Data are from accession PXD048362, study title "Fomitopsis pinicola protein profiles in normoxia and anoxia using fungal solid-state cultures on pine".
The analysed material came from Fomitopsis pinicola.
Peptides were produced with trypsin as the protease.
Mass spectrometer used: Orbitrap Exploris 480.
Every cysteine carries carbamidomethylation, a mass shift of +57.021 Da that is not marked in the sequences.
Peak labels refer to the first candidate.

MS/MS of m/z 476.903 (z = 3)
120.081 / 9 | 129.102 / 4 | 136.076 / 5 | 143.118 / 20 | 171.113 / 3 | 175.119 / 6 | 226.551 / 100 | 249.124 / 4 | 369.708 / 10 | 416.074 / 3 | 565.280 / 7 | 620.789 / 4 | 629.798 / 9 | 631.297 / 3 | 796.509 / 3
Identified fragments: 175.12 -> y1 +R; 369.71 -> y5 2+; 565.28 -> y8 2+ +FED; 629.80 -> y9 2+ +E; 171.11 -> b2 +GI; 620.79 -> y9-H2O 2+; 143.12 -> a2; 120.08 -> F immonium; 136.08 -> Y immonium
Ranked matches:
#1 GIEFEDMYLRR - fairly high
Modifications: none | Formula: C63H97N17O19S | Backbone bonds with an ion: 4 of 10 | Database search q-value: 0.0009 | Observed mass: 1427.687 Da